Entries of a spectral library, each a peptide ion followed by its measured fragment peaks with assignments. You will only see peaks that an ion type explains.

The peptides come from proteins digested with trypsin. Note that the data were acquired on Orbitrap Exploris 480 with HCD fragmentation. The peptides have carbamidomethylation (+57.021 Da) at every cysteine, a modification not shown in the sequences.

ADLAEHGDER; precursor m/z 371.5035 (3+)
(102.055 0.14) E immonium
(110.071 0.44) H immonium
(157.134 0.16) internal LA-28
(159.076 0.46) a2
(173.092 0.14) internal AE-28
(175.119 0.45) y1
(185.129 0.14) internal LA
(187.071 0.31) b2
(201.087 0.08) internal AE
(201.123 0.41) internal DL-28
(229.118 0.25) internal DL
(267.109 0.08) internal EH
(300.157 0.10) b3
(304.162 1.00) y2
(307.138 0.70) y5^2+
(310.115 0.12) internal HGD
(362.654 0.31) y6-18^2+
(407.178 0.54) y7^2+
(463.720 0.33) y8^2+
(476.210 0.49) y4
(512.230 0.09) y9-18^2+
(521.236 0.22) y9^2+
(613.269 0.51) y5
(742.311 0.33) y6
(813.350 0.35) y7
Reliability: high